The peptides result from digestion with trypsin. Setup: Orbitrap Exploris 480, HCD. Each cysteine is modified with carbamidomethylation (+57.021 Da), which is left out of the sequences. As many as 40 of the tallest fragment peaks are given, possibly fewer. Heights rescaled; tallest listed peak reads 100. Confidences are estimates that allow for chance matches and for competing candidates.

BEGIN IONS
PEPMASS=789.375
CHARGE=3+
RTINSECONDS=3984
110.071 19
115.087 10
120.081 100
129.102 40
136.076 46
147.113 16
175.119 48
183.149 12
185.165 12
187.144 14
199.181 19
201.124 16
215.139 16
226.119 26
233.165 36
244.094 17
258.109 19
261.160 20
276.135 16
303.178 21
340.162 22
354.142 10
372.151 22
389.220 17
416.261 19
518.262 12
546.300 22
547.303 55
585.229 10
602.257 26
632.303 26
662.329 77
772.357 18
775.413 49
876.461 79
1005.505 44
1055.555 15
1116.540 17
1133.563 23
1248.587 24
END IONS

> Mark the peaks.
{"y1+": 175.12, "y2+": 303.18, "y3+": 416.26, "y4+": 547.30, "y5+": 662.33, "y6+": 775.41, "y7+": 876.46, "y8+": 1005.51, "y9+": 1133.56, "y10+": 1248.59, "b2+": 261.16, "b3+": 389.22, "b4+": 518.26, "b5+": 632.30, "y9-NH3+": 1116.54, "a2+": 233.17, "TL-CO internal": 187.14, "TL internal": 215.14, "PQ internal": 226.12, "EN internal": 244.09, "QE internal": 258.11, "FQ internal": 276.14, "NPQ internal": 340.16, "QEN-H2O internal": 354.14, "QEN internal": 372.15, "PQNFD internal": 602.26, "imm. F": 120.08}

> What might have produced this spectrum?
IFQENPQNFDQETLDMIQR
ID confidence: confident, 99%

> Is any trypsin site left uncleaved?
Zero.